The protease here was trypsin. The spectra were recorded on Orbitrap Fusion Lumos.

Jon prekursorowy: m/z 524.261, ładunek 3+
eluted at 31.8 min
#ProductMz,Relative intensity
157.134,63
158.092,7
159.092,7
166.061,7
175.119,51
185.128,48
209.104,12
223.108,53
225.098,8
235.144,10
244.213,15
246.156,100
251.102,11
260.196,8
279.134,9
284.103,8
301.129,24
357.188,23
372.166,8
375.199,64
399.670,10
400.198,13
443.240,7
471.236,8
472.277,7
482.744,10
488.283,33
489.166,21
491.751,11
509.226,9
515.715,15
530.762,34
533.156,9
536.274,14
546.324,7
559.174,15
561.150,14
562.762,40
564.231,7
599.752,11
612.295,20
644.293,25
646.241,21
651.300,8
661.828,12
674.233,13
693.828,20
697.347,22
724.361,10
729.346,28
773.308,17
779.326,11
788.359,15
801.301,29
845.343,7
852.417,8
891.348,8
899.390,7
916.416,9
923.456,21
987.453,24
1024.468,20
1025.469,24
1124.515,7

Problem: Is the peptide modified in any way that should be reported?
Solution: Yes, specifically oxidation on M11.

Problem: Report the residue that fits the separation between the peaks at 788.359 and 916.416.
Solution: A gap of 128.057 fits glutamine (Q), residue mass 128.059.

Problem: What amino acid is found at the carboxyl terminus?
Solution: K (lysine).

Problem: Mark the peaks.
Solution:
| m/z | ion |
|---|---|
| 260.196 | y2 +IK |
| 536.274 | y4 +EM[Oxidation] |
| 651.300 | y5 +D |
| 788.359 | y6 +H |
| 916.416 | y7 +Q |
| 987.453 | y8 +A |
| 1124.515 | y9 +H |
| 562.762 | y9^2 |
| 644.293 | y10^2 +Y |
| 693.828 | y11^2 +V |
| 729.346 | y12^2 +A |
| 185.128 | b2 +LA |
| 472.277 | y4-CH4SO |
| 724.361 | y6-CH4SO |
| 852.417 | y7-CH4SO |
| 899.390 | y7-NH3 |
| 923.456 | y8-CH4SO |
| 530.762 | y9-CH4SO^2 |
| 612.295 | y10-CH4SO^2 |
| 661.828 | y11-CH4SO^2 |
| 697.347 | y12-CH4SO^2 |
| 157.134 | a2 |
| 372.166 | internal YHA |
| 400.198 | internal VYH |
| 471.236 | internal AVYH |

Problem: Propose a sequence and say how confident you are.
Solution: LAVYHAQHDEM[Oxidation]IK
Est. probability: 99%
Alternative assignments: -

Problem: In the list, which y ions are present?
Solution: y2, y4, y5, y6, y7, y8, y9, y10, y11 and y12.

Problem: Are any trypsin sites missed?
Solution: Zero missed sites.

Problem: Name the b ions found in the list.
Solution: b2.

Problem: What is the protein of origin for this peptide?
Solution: Adenylate kinase (AK, O96907), residues 146 to 158.